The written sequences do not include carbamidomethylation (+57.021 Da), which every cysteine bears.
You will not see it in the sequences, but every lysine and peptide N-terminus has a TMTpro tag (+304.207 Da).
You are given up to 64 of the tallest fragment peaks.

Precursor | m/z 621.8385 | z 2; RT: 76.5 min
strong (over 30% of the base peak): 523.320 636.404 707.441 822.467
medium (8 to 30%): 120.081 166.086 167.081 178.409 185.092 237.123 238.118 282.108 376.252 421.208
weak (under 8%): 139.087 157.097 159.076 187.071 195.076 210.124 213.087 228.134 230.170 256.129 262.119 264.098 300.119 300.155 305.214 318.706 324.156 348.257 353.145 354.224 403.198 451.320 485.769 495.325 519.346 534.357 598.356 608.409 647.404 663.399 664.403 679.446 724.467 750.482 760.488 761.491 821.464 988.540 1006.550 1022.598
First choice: AFLADPSAF (prob. 99%)
Modified residues: only the fixed ones | Calculated monoisotopic mass: 1241.6617 Da | Precursor mass error: +0.6 ppm | Explained intensity: 85% | Backbone bonds with an ion: 8 of 8 | Observed mass: 1241.662 Da | Order not shown by the fragments: none
Fragment assignments: 120.081 (imm F); 157.097 (internal PS-28); 159.076 (internal SA); 166.086 (y1); 167.081 (internal PS-18); 185.092 (internal PS); 187.071 (internal AD); 213.087 (internal DP); 237.123 (y2); 238.118 (internal PSA-18); 256.129 (internal PSA); 282.108 (internal DPS-18); 300.119 (internal DPS); 300.155 (internal LAD); 305.214 (whole tag); 324.156 (y3); 348.257 (a1); 376.252 (b1); 403.198 (y4-18); 421.208 (y4); 495.325 (a2); 523.320 (b2); 608.409 (a3); 636.404 (b3); 679.446 (a4); 707.441 (b4); 822.467 (b5); 988.540 (b7-18); 1006.550 (b7)

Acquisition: Organism(s): Homo sapiens. HCT116 NP-40 lysates treated 30 min with 1 mM metabolite or water, heated 48-58 °C, soluble fraction pooled, SP3 trypsin/LysC digestion, TMTpro labelling, basic RP fractionation (12 fractions), nanoLC-MS/MS on Orbitrap Fusion Lumos, HCD MS2. Sample conditions: strain: HCT116; material: cell lysate; extract: soluble fraction after 48-58 °C heat gradient; multiplexed treatments: water control, O-acetyl-ADP-ribose, ADP-ribose, nicotinamide, NAD, AMP (1 mM each). Digestion was done with trypsin. Fragmentation: HCD; instrument: Orbitrap Fusion Lumos.